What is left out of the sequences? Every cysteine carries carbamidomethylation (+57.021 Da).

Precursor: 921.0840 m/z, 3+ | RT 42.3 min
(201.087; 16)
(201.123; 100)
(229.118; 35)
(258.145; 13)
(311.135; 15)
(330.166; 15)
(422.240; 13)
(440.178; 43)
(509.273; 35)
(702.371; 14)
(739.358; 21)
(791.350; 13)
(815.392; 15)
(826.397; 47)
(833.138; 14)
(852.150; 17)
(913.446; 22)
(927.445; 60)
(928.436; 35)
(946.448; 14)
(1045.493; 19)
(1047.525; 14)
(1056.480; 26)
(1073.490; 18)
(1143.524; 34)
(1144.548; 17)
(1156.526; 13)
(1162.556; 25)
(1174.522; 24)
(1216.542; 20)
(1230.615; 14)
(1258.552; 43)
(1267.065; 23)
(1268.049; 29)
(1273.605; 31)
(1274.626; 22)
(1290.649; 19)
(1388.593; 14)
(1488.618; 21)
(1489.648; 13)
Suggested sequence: DITGGSEERGATVTEDSETSTESFQK (confidence 99%)
Mods: none | Chemical formula: C111H177N31O51 | Monoisotopic mass: 2760.2210 Da | Precursor error: +3.3 ppm | Share of listed intensity explained: 61% | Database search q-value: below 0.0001 | Protein's organism: Homo sapiens | Measured neutral mass: 2760.230 Da | Stretches of unproven order: D1-I2, G4-A11, T14-E15, T21-E22, F24-K26
Assigned peaks: a2 (201.123), b2 (229.118), y2-NH3 (258.145), b3 (330.166), y3 (422.240), y4 (509.273), y6 (739.358), y7 (826.397), y8 (927.445), a11 (1045.493), y9 (1056.480), b11 (1073.490), y10 (1143.524), b12-H2O (1156.526), b12 (1174.522), y23²⁺ (1216.542), y11 (1258.552), y24²⁺ (1267.065), b13 (1273.605), y13 (1488.618)

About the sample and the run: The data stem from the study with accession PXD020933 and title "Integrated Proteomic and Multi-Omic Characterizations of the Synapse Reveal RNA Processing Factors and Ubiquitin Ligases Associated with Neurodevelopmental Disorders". The study's record names Homo sapiens and Mus musculus. Sample conditions: strain: hiPSC-derived induced neurons; material: induced neurons; time: 3 weeks; extract: postsynaptic density fraction. Peptides were generated by digestion with trypsin. How were the spectra acquired? On Q Exactive, using HCD.